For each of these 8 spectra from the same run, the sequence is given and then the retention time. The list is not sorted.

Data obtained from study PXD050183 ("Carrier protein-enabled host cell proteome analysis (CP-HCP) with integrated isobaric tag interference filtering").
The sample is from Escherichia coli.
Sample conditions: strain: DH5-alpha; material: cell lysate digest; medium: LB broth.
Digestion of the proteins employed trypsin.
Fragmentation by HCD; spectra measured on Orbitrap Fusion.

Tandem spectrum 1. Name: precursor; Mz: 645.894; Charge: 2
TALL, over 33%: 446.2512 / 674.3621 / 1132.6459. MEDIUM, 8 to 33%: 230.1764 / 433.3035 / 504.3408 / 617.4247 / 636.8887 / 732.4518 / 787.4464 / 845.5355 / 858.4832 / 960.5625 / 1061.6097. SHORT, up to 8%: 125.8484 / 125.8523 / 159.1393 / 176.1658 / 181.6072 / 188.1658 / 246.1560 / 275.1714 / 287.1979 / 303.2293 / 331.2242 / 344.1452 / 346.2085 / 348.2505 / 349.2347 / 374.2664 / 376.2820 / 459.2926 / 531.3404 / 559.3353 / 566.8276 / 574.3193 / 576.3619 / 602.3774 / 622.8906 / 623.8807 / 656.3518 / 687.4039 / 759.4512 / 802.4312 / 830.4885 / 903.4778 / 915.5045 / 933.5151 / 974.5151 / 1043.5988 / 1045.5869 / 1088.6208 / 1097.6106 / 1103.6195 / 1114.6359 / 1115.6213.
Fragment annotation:
| m/z | ion |
|---|---|
| 376.2820 | y1 |
| 433.3035 | y2 |
| 504.3408 | y3 |
| 617.4247 | y4 |
| 732.4518 | y5 |
| 845.5355 | y6 |
| 960.5625 | y7 |
| 331.2242 | b1 |
| 446.2512 | b2 |
| 559.3353 | b3 |
| 674.3621 | b4 |
| 787.4464 | b5 |
| 858.4832 | b6 |
| 915.5045 | b7 |
| 656.3518 | b4-H2O |
| 303.2293 | a1 |
| 531.3404 | a3 |
| 759.4512 | a5 |
| 830.4885 | a6 |
| 636.8887 | parent-H2O^2 |
Best hit: [+229.1629]-TDLDLAGK[+229.1629]
Est. probability: 0.99
RT (min): 16.4

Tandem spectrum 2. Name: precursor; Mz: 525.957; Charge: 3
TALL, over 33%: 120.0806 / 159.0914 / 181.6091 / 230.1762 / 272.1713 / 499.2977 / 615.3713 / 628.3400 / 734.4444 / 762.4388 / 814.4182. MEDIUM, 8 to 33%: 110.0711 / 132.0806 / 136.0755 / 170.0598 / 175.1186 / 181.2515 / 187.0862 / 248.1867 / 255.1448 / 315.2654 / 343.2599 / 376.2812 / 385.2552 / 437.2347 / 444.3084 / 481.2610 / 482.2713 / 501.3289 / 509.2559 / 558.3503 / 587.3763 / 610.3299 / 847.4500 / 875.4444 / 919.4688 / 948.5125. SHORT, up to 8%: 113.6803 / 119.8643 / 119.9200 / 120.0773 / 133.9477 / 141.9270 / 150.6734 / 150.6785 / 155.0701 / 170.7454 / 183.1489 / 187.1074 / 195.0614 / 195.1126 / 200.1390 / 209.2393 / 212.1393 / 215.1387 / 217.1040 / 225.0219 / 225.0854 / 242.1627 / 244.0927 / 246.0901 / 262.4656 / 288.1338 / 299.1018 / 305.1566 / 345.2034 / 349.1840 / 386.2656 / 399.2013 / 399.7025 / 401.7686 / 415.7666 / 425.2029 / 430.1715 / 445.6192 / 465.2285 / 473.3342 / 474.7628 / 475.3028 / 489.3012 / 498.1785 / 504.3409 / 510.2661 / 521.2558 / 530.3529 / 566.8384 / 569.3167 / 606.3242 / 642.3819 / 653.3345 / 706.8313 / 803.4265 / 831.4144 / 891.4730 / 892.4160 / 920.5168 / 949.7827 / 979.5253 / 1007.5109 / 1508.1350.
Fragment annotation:
| m/z | ion |
|---|---|
| 175.1186 | y1 |
| 272.1713 | y2 |
| 385.2552 | y3 |
| 499.2977 | y4 |
| 628.3400 | y5 |
| 814.4182 | y6 |
| 558.3503 | b4 |
| 615.3713 | b5 |
| 762.4388 | b6 |
| 948.5125 | b7 |
| 255.1448 | y2-NH3 |
| 482.2713 | y4-NH3 |
| 610.3299 | y5-H2O |
| 399.2013 | y6-NH3^2 |
| 530.3529 | a4 |
| 920.5168 | a7 |
| 244.0927 | internal EN |
| 430.1715 | internal WEN |
| 120.0806 | immonium F |
| 159.0914 | immonium W |
Best hit: [+229.1629]-LTGGGFWENIPR
Est. probability: 0.99
RT (min): 78.7

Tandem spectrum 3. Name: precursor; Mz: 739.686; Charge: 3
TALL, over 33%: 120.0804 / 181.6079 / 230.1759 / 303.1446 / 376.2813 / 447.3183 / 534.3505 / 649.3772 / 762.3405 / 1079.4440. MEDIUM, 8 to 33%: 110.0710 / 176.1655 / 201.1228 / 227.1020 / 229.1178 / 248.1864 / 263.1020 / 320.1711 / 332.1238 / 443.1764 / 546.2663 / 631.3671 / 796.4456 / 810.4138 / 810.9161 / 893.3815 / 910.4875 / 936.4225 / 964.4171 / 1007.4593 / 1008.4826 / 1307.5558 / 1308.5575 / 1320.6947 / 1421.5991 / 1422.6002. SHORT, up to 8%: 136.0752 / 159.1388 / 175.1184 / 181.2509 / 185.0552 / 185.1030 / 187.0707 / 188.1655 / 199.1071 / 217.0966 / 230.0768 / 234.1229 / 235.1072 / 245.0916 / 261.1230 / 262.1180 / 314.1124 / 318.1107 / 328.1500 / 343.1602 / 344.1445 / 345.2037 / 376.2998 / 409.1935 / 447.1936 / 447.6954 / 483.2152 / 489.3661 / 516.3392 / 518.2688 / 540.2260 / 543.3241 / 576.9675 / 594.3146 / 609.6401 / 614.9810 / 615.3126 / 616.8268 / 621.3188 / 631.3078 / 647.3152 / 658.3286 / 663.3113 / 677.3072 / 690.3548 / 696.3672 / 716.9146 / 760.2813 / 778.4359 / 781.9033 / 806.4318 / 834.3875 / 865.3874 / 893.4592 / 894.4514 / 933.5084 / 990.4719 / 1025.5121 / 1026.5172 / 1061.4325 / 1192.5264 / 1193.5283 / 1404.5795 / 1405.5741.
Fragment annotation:
| m/z | ion |
|---|---|
| 534.3505 | y3 |
| 649.3772 | y4 |
| 796.4456 | y5 |
| 910.4875 | y6 |
| 1025.5121 | y7 |
| 320.1711 | b2 |
| 546.2663 | b4 |
| 647.3152 | b5 |
| 762.3405 | b6 |
| 893.3815 | b7 |
| 447.1936 | b7^2 |
| 964.4171 | b8 |
| 1079.4440 | b9 |
| 540.2260 | b9^2 |
| 1192.5264 | b10 |
| 1307.5558 | b11 |
| 1421.5991 | b12 |
| 516.3392 | y3-H2O |
| 631.3671 | y4-H2O |
| 778.4359 | y5-H2O |
| 893.4592 | y6-NH3 |
| 1008.4826 | y7-NH3 |
| 303.1446 | b2-NH3 |
| 1061.4325 | b9-H2O |
| 1404.5795 | b12-NH3 |
| 518.2688 | a4 |
| 865.3874 | a7 |
| 936.4225 | a8 |
| 187.0707 | internal AD |
| 199.1071 | internal PE-CO |
| 201.1228 | internal DL-CO |
| 227.1020 | internal PE |
| 229.1178 | internal DL |
| 230.0768 | internal DN |
| 234.1229 | internal NF-CO |
| 235.1072 | internal FD-CO |
| 262.1180 | internal NF |
| 263.1020 | internal FD |
| 318.1107 | internal DMA |
| 328.1500 | internal PET |
| 343.1602 | internal LDN |
| 344.1445 | internal DLD |
| 443.1764 | internal PETD |
| 120.0804 | immonium F |
| 136.0752 | immonium Y |
| 1026.5172 | y7+i |
| 1193.5283 | b10+i |
| 1308.5575 | b11+i |
| 1405.5741 | b12-NH3+i |
| 1422.6002 | b12+i |
Best hit: YRPETDMADLDNFDSAK[+229.1629]
Est. probability: 0.99
RT (min): 20.8

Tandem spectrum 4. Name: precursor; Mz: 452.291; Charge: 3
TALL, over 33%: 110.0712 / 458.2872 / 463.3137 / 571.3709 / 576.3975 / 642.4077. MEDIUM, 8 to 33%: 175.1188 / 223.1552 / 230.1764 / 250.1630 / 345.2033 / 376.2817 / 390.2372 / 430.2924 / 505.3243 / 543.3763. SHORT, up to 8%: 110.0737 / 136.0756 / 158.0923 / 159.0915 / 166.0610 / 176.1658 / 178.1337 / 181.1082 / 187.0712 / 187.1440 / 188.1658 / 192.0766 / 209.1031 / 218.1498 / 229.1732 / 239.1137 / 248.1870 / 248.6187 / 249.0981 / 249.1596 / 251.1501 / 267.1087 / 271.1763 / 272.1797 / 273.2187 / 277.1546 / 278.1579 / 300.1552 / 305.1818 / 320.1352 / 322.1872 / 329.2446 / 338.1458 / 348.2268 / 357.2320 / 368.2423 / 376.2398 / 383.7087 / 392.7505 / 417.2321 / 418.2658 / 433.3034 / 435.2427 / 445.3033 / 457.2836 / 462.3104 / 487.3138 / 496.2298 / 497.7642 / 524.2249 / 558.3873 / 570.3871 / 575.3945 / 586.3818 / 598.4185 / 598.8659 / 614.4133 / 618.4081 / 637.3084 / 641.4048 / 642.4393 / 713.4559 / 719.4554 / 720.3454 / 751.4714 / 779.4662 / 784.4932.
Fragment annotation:
| m/z | ion |
|---|---|
| 376.2817 | y1 |
| 463.3137 | y2 |
| 576.3975 | y3 |
| 713.4559 | y4 |
| 357.2320 | y4^2 |
| 784.4932 | y5 |
| 392.7505 | y5^2 |
| 345.2033 | b1 |
| 458.2872 | b2 |
| 571.3709 | b3 |
| 642.4077 | b4 |
| 779.4662 | b5 |
| 390.2372 | b5^2 |
| 445.3033 | y2-H2O |
| 223.1552 | y2-H2O^2 |
| 558.3873 | y3-H2O |
| 348.2268 | y4-H2O^2 |
| 430.2924 | a2 |
| 543.3763 | a3 |
| 614.4133 | a4 |
| 751.4714 | a5 |
| 181.1082 | internal AH-CO |
| 209.1031 | internal AH |
| 251.1501 | internal HI |
| 322.1872 | internal IAH |
| 110.0712 | immonium H |
Best hit: [+229.1629]-DLIAHISK[+229.1629]
Est. probability: 0.99
RT (min): 16.7

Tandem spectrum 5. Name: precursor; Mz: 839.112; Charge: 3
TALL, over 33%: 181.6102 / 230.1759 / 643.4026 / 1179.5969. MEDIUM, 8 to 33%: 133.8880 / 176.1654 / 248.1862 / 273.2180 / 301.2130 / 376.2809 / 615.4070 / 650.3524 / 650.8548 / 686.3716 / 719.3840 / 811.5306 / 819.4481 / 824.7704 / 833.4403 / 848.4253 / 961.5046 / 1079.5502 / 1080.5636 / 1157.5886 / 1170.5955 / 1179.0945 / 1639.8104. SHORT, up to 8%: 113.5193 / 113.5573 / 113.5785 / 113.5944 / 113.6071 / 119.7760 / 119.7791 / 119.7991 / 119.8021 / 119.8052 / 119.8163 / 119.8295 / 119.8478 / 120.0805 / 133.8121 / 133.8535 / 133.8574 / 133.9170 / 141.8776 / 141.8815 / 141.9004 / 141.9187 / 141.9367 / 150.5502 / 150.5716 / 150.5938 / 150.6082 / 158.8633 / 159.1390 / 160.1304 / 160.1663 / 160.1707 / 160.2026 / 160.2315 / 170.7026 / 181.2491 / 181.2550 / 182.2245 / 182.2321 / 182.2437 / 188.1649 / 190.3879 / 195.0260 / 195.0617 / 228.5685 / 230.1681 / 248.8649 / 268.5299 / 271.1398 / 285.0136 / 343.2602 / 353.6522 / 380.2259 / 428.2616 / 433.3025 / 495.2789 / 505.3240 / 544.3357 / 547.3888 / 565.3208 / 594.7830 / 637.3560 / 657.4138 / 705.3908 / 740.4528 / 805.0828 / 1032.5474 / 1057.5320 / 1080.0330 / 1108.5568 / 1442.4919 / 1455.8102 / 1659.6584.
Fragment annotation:
| m/z | ion |
|---|---|
| 376.2809 | y1 |
| 505.3240 | y2 |
| 819.4481 | y5 |
| 1079.5502 | y7 |
| 1057.5320 | y16^2 |
| 301.2130 | b1 |
| 719.3840 | b5 |
| 848.4253 | b6 |
| 961.5046 | b7 |
| 1032.5474 | b8 |
| 1179.5969 | b9 |
| 273.2180 | a1 |
| 833.4403 | parent-NH3^3 |
| 120.0805 | immonium F |
Best hit: [+229.1629]-ATTTDELAFTRPYGEQEK[+229.1629]
Est. probability: 0.99
RT (min): 19.4

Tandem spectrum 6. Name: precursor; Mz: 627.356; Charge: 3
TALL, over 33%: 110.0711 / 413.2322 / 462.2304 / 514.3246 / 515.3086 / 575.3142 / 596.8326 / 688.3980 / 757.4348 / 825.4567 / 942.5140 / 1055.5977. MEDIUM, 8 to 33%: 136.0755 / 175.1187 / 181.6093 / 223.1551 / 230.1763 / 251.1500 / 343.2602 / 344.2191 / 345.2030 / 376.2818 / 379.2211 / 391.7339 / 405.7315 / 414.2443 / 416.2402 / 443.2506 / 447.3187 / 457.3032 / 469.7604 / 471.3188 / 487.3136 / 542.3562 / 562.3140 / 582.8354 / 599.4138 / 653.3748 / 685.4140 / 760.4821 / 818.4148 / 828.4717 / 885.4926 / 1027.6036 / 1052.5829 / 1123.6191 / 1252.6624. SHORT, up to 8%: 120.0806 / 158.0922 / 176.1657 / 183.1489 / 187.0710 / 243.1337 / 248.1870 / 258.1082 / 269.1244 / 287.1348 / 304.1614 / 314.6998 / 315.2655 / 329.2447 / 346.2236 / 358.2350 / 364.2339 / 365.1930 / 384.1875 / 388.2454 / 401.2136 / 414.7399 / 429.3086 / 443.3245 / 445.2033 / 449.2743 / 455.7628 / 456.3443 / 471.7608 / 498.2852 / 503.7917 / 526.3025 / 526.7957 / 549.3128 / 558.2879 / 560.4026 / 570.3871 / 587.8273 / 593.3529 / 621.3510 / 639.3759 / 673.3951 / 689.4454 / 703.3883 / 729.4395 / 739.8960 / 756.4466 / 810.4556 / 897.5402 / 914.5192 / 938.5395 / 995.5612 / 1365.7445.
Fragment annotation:
| m/z | ion |
|---|---|
| 175.1187 | y1 |
| 304.1614 | y2 |
| 462.2304 | y4 |
| 575.3142 | y5 |
| 688.3980 | y6 |
| 825.4567 | y7 |
| 413.2322 | y7^2 |
| 938.5395 | y8 |
| 995.5612 | y9 |
| 498.2852 | y9^2 |
| 1052.5829 | y10 |
| 526.7957 | y10^2 |
| 1123.6191 | y11 |
| 562.3140 | y11^2 |
| 1252.6624 | y12 |
| 1365.7445 | y13 |
| 515.3086 | b3 |
| 757.4348 | b5 |
| 828.4717 | b6 |
| 885.4926 | b7 |
| 942.5140 | b8 |
| 1055.5977 | b9 |
| 596.8326 | b10^2 |
| 653.3748 | b11^2 |
| 158.0922 | y1-NH3 |
| 287.1348 | y2-NH3 |
| 445.2033 | y4-NH3 |
| 558.2879 | y5-NH3 |
| 810.4556 | b6-H2O |
| 587.8273 | b10-H2O^2 |
| 487.3136 | a3 |
| 914.5192 | a8 |
| 1027.6036 | a9 |
| 621.3510 | parent-H2O^3 |
| 223.1551 | internal LH-CO |
| 243.1337 | internal LE |
| 251.1500 | internal LH |
| 258.1082 | internal EAG |
| 364.2339 | internal LHI |
| 365.1930 | internal GGLH |
| 110.0711 | immonium H |
Best hit: [+229.1629]-DAVLEAGGLHIIGTER
Est. probability: 0.99
RT (min): 46.2

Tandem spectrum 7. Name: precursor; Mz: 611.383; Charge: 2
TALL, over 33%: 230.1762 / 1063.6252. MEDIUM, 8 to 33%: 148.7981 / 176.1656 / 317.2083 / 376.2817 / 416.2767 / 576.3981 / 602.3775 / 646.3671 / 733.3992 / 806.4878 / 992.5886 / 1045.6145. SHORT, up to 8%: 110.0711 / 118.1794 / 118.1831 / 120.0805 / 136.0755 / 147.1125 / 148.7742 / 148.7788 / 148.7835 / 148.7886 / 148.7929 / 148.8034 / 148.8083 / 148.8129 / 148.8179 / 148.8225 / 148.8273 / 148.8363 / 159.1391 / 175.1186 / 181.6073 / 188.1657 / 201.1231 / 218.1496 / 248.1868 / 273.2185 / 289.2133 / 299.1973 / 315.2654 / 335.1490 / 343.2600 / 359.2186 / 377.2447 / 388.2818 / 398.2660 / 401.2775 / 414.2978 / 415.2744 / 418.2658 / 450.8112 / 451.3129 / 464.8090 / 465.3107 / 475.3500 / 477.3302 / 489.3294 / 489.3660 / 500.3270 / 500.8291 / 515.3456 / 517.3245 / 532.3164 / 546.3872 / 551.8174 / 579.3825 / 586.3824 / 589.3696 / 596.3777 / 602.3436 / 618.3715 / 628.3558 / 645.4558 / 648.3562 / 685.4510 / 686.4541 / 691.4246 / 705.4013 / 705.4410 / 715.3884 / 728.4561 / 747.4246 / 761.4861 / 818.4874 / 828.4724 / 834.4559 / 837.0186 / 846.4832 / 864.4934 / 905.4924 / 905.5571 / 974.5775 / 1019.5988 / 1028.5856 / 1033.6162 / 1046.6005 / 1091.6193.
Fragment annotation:
| m/z | ion |
|---|---|
| 376.2817 | y1 |
| 489.3660 | y2 |
| 576.3981 | y3 |
| 705.4410 | y4 |
| 806.4878 | y5 |
| 905.5571 | y6 |
| 317.2083 | b1 |
| 416.2767 | b2 |
| 517.3245 | b3 |
| 646.3671 | b4 |
| 733.3992 | b5 |
| 846.4832 | b6 |
| 398.2660 | b2-H2O |
| 628.3558 | b4-H2O |
| 715.3884 | b5-H2O |
| 828.4724 | b6-H2O |
| 289.2133 | a1 |
| 388.2818 | a2 |
| 489.3294 | a3 |
| 618.3715 | a4 |
| 705.4013 | a5 |
| 818.4874 | a6 |
| 602.3775 | parent-H2O^2 |
Best hit: [+229.1629]-SVTESLK[+229.1629]
Est. probability: 0.99
RT (min): 8.7

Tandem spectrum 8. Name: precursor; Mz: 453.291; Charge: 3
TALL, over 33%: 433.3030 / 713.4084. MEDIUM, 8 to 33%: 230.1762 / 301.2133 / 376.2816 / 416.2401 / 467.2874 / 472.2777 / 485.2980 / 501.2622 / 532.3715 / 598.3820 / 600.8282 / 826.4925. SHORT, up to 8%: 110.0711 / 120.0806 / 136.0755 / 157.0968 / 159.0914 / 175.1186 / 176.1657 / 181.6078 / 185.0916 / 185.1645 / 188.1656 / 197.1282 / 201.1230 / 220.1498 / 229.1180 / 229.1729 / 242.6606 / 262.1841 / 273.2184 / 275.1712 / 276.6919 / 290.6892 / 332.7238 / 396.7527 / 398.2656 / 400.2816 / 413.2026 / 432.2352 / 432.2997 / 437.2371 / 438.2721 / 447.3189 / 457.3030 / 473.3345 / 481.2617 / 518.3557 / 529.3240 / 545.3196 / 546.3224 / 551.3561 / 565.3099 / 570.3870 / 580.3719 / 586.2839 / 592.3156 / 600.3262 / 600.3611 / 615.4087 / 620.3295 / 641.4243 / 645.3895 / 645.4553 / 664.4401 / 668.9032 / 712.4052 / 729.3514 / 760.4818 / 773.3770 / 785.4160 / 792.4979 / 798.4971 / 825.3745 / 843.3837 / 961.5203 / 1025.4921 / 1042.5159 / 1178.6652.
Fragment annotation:
| m/z | ion |
|---|---|
| 376.2816 | y1 |
| 433.3030 | y2 |
| 532.3715 | y3 |
| 645.4553 | y4 |
| 760.4818 | y5 |
| 529.3240 | y8^2 |
| 301.2133 | b1 |
| 398.2656 | b2 |
| 485.2980 | b3 |
| 598.3820 | b4 |
| 713.4084 | b5 |
| 826.4925 | b6 |
| 467.2874 | b3-H2O |
| 580.3719 | b4-H2O |
| 273.2184 | a1 |
| 457.3030 | a3 |
| 570.3870 | a4 |
| 798.4971 | a6 |
Best hit: [+229.1629]-APSLDLVGK[+229.1629]
Est. probability: 0.99
RT (min): 36.5